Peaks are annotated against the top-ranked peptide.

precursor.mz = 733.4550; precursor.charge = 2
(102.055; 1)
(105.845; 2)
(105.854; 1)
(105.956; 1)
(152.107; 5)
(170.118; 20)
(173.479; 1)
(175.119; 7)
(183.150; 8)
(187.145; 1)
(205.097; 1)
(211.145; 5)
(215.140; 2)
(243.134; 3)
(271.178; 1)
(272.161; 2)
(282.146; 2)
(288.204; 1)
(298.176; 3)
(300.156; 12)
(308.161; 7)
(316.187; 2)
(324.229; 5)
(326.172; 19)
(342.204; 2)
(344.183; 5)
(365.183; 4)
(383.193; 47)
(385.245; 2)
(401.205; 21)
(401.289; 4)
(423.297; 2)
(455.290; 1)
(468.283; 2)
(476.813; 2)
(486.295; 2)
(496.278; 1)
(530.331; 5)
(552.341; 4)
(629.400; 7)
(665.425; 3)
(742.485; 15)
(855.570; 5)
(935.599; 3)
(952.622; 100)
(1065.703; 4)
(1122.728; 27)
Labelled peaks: y1 +R (175.119), y2 +L (288.204), y3 +L (401.289), y4 +E (530.331), y5 +V (629.400), y6 +L (742.485), y7 +I (855.570), y8 +P (952.622), y8^2+ (476.813), y9 +L (1065.703), y10 +G (1122.728), b2 +EK[hydroxyisobutyryl] (344.183), b3 +G (401.205), y2-NH3 (271.178), y8-NH3 (935.599), b2-H2O (326.172), b3-H2O (383.193), b4-H2O (496.278), a1 (102.055), a2 (316.187), LP-CO internal (183.150), LP internal (211.145), EL-CO internal (215.140), EL internal (243.134), K[hydroxyisobutyryl]G internal (272.161), LPI internal (324.229), LVE internal (342.204), K[hydroxyisobutyryl]GL internal (385.245), PILV internal (423.297), ILVE internal (455.290), PILVE internal (552.341), PILVEL internal (665.425)
Top candidate: EK[hydroxyisobutyryl]GLPILVELLR
Match probability: 0.90
Elemental formula: C68H120N16O19
Precursor error: +2.6 ppm
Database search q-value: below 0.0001
Stretches of unproven order: E1-K2

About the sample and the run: This sample is of Mus musculus origin. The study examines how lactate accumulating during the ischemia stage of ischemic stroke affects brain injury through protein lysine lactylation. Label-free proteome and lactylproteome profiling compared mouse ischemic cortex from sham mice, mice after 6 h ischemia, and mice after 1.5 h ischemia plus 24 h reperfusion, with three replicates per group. Proteolytic enzyme: trypsin. Instrument: Q Exactive Plus (fragmentation by HCD).